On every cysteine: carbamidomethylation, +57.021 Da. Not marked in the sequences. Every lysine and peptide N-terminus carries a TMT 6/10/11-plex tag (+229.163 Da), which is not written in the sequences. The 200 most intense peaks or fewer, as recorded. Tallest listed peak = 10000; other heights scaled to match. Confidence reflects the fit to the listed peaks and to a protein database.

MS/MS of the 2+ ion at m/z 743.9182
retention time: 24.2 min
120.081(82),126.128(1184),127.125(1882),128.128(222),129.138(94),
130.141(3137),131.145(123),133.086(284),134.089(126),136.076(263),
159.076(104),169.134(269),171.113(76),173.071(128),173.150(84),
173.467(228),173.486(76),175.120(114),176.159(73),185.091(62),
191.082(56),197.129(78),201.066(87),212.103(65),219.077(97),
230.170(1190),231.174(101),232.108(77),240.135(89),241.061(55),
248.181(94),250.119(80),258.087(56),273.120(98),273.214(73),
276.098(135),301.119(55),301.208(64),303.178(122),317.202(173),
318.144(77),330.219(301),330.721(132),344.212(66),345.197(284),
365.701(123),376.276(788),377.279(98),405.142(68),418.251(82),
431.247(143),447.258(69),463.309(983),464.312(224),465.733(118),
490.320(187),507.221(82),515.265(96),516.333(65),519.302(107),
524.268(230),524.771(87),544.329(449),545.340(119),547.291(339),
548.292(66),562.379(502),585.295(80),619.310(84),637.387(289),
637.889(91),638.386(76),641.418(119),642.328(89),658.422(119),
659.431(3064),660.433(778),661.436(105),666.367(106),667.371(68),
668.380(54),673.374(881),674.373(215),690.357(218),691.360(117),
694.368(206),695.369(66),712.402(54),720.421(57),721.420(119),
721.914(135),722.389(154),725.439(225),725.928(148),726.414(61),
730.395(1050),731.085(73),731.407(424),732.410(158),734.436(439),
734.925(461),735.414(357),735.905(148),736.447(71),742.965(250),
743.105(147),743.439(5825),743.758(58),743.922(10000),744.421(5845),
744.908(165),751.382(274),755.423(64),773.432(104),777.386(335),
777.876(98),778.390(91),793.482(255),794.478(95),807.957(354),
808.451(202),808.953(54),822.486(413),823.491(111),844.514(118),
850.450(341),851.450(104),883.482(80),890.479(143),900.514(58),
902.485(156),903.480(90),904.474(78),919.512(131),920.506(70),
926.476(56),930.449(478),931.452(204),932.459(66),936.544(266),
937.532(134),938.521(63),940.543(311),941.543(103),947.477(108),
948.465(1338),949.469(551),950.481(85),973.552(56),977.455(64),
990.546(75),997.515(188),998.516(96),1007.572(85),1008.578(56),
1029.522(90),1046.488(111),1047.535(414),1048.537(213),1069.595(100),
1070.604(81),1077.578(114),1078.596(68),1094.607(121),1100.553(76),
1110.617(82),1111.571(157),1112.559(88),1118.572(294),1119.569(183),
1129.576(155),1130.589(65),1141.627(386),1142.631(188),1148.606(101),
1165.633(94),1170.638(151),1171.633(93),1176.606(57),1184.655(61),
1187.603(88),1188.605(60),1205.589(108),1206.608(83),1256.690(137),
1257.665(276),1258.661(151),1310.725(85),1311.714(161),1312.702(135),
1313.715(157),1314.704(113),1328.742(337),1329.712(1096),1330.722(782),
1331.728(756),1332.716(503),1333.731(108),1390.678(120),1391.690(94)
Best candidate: STEFGVFNK, 0.99
PTMs: only the fixed ones
Calculated mass: 1485.8233 Da
Precursor mass error: -1.0 ppm
Cleavages seen: 8 of 8
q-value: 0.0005
Source protein: DNA-directed RNA polymerase subunit beta N-terminal section (rpoB1, Q8HTL6)
Protein positions: 85-93
Protein's organism: Chlamydomonas reinhardtii
Ion assignments: 120.081: imm. F, 126.128: tag reporter, 127.125: tag reporter, 128.128: tag reporter, 129.138: tag reporter, 130.141: tag reporter, 131.145: tag reporter, 230.170: whole tag, 231.174: whole tag isotope, 317.202: b1, 376.276: y1, 377.279: y1 isotope, 418.251: b2, 490.320: y2, 519.302: a3, 547.291: b3, 548.292: b3 isotope, 637.387: y3, 638.386: y3 isotope, 666.367: a4, 667.371: a4 isotope, 668.380: a4 2nd isotope, 694.368: b4, 695.369: b4 isotope, 734.925: p-18^2, 735.414: p-17^2, 736.447: y4, 743.922: p^2, 744.421: p^2 isotope, 751.382: b5, 793.482: y5, 850.450: b6, 851.450: b6 isotope, 940.543: y6, 941.543: y6 isotope, 997.515: b7, 998.516: b7 isotope, 1069.595: y7, 1070.604: y7 isotope, 1111.571: b8, 1170.638: y8, 1171.633: y8 isotope

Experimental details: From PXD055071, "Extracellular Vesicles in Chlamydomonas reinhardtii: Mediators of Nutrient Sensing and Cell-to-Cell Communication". Organism of origin: Chlamydomonas reinhardtii. Conditions of this sample: material: extracellular vesicles from culture medium. Digestion protease: trypsin. Acquisition details: instrument Orbitrap Fusion, fragmentation HCD.